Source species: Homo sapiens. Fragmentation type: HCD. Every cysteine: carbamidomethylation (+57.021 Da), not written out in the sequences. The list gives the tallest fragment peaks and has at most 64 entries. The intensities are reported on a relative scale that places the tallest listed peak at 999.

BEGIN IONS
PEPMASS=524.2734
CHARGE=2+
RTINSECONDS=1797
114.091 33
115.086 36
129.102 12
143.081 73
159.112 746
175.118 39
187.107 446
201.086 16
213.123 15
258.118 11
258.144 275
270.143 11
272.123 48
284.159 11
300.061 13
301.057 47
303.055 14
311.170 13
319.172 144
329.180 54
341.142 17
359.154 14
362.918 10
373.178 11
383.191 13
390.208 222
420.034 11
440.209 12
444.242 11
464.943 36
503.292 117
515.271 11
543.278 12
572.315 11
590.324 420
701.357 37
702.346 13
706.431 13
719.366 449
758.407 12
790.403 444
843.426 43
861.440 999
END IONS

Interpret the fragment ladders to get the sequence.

The precursor has m/z 524.2734 and charge 2+, which gives a neutral mass of 1046.532 Da.

Reading from the C-terminal end, the y series starts at water plus a proton (19.018):
y1 175.118: +156.100 = R
y3 319.172: +144.054 = maybe G + S; order not shown
y4 390.208: +71.036 = A
y5 503.292: +113.084 = L/I
y6 590.324: +87.032 = S
y7 719.366: +129.042 = E
y8 790.403: +71.037 = A
y9 861.440: +71.037 = A
Last y ion to whole peptide (MH+): 186.10 = maybe S + V; order not shown

b series, read from the N-terminus, beginning at a proton (1.007):
b2 187.107: +186.100 = maybe S + V; order not shown
b3 258.144: +71.037 = A
b4 329.180: +71.036 = A

So far the sequence reads {186.100}AAESLA{144.054}R, with masses in place of the unread parts. L stands for leucine or isoleucine, which have the same mass.

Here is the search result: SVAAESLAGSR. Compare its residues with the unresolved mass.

Gap 186.100 -> SV (186.100)
Gap 144.054 -> GS (144.053)
Whole peptide: calculated 1046.536 Da, measured 1046.532.

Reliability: confident, 99%
Assignments:
861.440 → y9
159.112 → a2
719.366 → y7
187.107 → b2
790.403 → y8
590.324 → y6
258.144 → b3
390.208 → y4
319.172 → y3
503.292 → y5
143.081 → internal-AA
329.180 → b4
272.123 → internal-AAE
843.426 → y9-H2O
175.118 → y1
701.357 → y7-H2O
115.086 → internal-AA-CO
201.086 → internal-AE
359.154 → internal-AAES
702.346 → y7-NH3
311.170 → b4-H2O
440.209 → b5-H2O
373.178 → y4-NH3
572.315 → y6-H2O
515.271 → precursor-H2O^2